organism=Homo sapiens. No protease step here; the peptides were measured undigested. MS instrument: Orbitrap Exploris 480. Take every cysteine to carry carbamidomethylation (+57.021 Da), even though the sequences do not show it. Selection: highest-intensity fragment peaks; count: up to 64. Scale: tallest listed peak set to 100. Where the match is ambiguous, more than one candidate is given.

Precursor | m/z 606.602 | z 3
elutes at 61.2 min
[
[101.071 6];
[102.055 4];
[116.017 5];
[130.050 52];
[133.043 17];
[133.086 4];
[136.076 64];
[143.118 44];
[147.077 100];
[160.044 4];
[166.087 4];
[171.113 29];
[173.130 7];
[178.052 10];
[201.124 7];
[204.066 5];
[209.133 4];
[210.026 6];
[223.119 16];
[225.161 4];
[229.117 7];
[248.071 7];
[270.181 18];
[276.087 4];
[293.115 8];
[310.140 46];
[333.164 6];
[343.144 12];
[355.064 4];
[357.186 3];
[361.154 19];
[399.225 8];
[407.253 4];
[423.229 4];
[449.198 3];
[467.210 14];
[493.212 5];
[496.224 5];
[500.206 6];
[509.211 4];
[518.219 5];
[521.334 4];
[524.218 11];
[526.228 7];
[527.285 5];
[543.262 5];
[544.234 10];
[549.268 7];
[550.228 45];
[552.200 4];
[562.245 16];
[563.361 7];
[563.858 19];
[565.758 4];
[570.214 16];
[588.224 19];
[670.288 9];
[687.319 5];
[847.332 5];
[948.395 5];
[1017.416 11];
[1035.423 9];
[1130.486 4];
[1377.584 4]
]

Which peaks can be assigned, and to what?
147.077 is y1 +Q | 310.140 is y2 +Y | 423.229 is y3 +L | 670.288 is y5 +CS | 171.113 is b2 +GI | 270.181 is b3 +V | 399.225 is b4 +E | 527.285 is b5 +Q | 687.319 is b6 +C | 948.395 is b8 +CT | 1035.423 is b9 +S | 130.050 is y1-NH3 | 293.115 is y2-NH3 | 1017.416 is b9-H2O | 1130.486 is b10-H2O | 143.118 is a2 | 173.130 is int(SI-CO) | 201.124 is int(SI) | 229.117 is int(VE) | 248.071 is int(CS) | 343.144 is int(SIC-H2O) | 361.154 is int(SIC) | 524.218 is int(CSLY) | 101.071 is immonium Q | 102.055 is immonium E | 133.043 is immonium C(cam) | 136.076 is immonium Y

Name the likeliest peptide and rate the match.
GIVEQCCTSICSLYQ
Chance of being right: 0.99
Other candidates: n/a